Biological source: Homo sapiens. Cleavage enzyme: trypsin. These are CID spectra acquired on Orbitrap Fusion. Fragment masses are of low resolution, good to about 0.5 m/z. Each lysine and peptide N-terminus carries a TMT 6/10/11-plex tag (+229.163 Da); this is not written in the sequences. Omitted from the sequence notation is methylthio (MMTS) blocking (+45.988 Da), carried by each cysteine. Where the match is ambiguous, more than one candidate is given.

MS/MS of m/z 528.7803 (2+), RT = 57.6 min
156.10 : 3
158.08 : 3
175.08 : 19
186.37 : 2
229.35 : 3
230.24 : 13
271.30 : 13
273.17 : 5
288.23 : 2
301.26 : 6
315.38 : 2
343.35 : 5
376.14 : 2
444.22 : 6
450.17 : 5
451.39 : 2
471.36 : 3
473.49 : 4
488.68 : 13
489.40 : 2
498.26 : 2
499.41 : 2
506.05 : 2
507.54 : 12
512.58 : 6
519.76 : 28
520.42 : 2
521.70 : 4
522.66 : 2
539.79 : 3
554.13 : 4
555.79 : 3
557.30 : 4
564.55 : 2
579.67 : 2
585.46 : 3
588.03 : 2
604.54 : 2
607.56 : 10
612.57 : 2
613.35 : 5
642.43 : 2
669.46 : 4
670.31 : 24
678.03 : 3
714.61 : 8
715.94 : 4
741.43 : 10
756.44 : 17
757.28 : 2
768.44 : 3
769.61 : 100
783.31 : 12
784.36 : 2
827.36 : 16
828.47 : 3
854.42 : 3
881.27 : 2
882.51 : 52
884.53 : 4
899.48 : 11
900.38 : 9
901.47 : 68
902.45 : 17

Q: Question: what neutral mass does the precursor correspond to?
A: 1055.546 Da, from (m/z − 1.00728) × 2.

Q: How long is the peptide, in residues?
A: Residue count: 7.

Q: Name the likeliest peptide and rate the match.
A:
1. ACYGVLR [99%]

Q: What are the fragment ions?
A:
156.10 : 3 [n/a]
158.08 : 3 [y1-NH3]
175.08 : 19 [y1]
186.37 : 2 [n/a]
229.35 : 3 [n/a]
230.24 : 13 [n/a]
271.30 : 13 [y2-NH3]
273.17 : 5 [a1]
288.23 : 2 [y2]
301.26 : 6 [b1]
315.38 : 2 [n/a]
343.35 : 5 [n/a]
376.14 : 2 [n/a]
444.22 : 6 [y4]
450.17 : 5 [b2]
451.39 : 2 [n/a]
471.36 : 3 [n/a]
473.49 : 4 [n/a]
488.68 : 13 [n/a]
489.40 : 2 [n/a]
498.26 : 2 [n/a]
499.41 : 2 [n/a]
506.05 : 2 [n/a]
507.54 : 12 [n/a]
512.58 : 6 [n/a]
519.76 : 28 [prec-H2O 2+]
520.42 : 2 [n/a]
521.70 : 4 [n/a]
522.66 : 2 [n/a]
539.79 : 3 [n/a]
554.13 : 4 [n/a]
555.79 : 3 [n/a]
557.30 : 4 [n/a]
564.55 : 2 [n/a]
579.67 : 2 [n/a]
585.46 : 3 [a3]
588.03 : 2 [n/a]
604.54 : 2 [n/a]
607.56 : 10 [y5]
612.57 : 2 [n/a]
613.35 : 5 [b3]
642.43 : 2 [n/a]
669.46 : 4 [n/a]
670.31 : 24 [b4]
678.03 : 3 [n/a]
714.61 : 8 [n/a]
715.94 : 4 [n/a]
741.43 : 10 [a5]
756.44 : 17 [y6]
757.28 : 2 [y6 13C]
768.44 : 3 [n/a]
769.61 : 100 [b5]
783.31 : 12 [n/a]
784.36 : 2 [n/a]
827.36 : 16 [n/a]
828.47 : 3 [n/a]
854.42 : 3 [n/a]
881.27 : 2 [n/a]
882.51 : 52 [b6]
884.53 : 4 [n/a]
899.48 : 11 [n/a]
900.38 : 9 [n/a]
901.47 : 68 [n/a]
902.45 : 17 [n/a]

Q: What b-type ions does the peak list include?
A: b1, b2, b3, b4, b5 and b6.